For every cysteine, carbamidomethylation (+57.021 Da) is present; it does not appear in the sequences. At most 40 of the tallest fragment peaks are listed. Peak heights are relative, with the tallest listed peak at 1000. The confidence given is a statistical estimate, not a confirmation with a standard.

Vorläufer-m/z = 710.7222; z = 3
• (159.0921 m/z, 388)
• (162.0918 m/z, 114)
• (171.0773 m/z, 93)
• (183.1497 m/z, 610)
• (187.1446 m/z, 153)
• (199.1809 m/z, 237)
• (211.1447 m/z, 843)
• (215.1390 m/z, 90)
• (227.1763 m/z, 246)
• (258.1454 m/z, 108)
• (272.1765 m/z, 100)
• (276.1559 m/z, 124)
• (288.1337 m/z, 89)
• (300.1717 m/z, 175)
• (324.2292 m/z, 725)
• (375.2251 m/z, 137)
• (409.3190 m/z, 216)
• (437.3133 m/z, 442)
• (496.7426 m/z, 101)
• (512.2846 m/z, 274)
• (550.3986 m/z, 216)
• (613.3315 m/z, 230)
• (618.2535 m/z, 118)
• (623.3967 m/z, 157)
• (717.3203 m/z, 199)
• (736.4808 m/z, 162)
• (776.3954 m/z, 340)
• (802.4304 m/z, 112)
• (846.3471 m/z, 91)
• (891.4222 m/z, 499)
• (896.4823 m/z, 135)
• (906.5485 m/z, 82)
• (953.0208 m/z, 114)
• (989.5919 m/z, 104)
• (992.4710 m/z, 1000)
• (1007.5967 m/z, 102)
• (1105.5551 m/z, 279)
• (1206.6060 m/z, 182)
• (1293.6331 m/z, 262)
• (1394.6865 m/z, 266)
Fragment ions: y2 +EK at 276.1559 | y3 +V at 375.2251 | y4 +H at 512.2846 | y5 +T at 613.3315 | y6 +Y at 776.3954 | y7 +D at 891.4222 | y8 +T at 992.4710 | y8²⁺ at 496.7426 | y9 +L at 1105.5551 | y10 +T at 1206.6060 | y11 +S at 1293.6331 | y12 +T at 1394.6865 | b2 +LP at 211.1447 | b3 +L at 324.2292 | b4 +I at 437.3133 | b5 +L at 550.3986 | b6 +W at 736.4808 | y2-H2O at 258.1454 | b8-H2O at 906.5485 | b9-H2O at 1007.5967 | a2 at 183.1497 | a4 at 409.3190 | int TL-CO at 187.1446 | int LI-CO at 199.1809 | int TL at 215.1390 | int LI at 227.1763 | int LW-CO at 272.1765 | int WT at 288.1337 | int LW at 300.1717 | int PLILW at 623.3967 | immonium W at 159.0921
Candidates:
1. LPLILWTSTLTDYTHVEK, 0.99
Modified residues: none | Formula: C100H156N22O29 | Explained intensity: 89% | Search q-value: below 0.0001 | Observed mass: 2129.145 Da | Residues whose order the peaks leave open: L1-P2, E17-K18

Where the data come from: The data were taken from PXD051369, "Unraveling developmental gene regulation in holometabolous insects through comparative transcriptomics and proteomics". The origin of the sample is Bombyx mori. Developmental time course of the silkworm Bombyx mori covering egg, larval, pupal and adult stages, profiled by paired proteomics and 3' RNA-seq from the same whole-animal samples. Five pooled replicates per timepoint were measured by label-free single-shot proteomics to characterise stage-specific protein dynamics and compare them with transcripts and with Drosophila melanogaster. Conditions of this sample: material: whole animal; time: pupa, day 3 post-pupation; stage: pupa. The sample was digested using trypsin. Spectra were recorded on Orbitrap Exploris 480 using HCD fragmentation.